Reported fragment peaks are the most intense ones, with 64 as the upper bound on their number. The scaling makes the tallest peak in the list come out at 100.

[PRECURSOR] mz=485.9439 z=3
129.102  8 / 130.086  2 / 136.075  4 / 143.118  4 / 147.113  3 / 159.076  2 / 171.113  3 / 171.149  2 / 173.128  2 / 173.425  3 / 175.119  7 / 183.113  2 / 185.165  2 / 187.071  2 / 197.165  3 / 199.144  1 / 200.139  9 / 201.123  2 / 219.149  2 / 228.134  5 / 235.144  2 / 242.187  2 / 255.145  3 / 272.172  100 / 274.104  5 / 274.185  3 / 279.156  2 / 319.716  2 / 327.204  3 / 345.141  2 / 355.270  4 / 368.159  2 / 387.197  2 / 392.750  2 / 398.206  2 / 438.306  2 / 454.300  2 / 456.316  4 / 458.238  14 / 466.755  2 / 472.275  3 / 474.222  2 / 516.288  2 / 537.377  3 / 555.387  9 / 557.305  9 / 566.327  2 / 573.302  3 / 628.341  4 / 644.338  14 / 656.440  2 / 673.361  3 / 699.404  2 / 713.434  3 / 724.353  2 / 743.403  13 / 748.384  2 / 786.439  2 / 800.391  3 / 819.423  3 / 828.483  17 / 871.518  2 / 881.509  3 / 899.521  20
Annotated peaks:
175.119	y1 +R
272.172	y2 +P
387.197	y3 +D
458.238	y4 +A
557.305	y5 +V
279.156	y5++
628.341	y6 +A
800.391	y8 +GD
242.187	b2 +KI
355.270	b3 +I
456.316	b4 +T
555.387	b5 +V
656.440	b6 +T
828.483	b8 +GD
899.521	b9 +A
255.145	y2-NH3
438.306	b4-H2O
537.377	b5-H2O
319.716	b6-H2O++
881.509	b9-H2O
143.118	int AV-CO
159.076	int TG
171.113	int AV
173.128	int TV-CO
183.113	int TV-H2O
187.071	int DA
201.123	int TV
274.104	int TGD
345.141	int TGDA
ID: KIITVTGDAVADPR, 0.99
Share of listed intensity explained: 66%
Cleavages seen: 11 of 13
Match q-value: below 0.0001
Neutral mass: 1454.810 Da

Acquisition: Recorded for this sample: material: cell lysate; treatment: vehicle (DMSO); time: 4 h. Protease used: trypsin. The instrument was Orbitrap Fusion.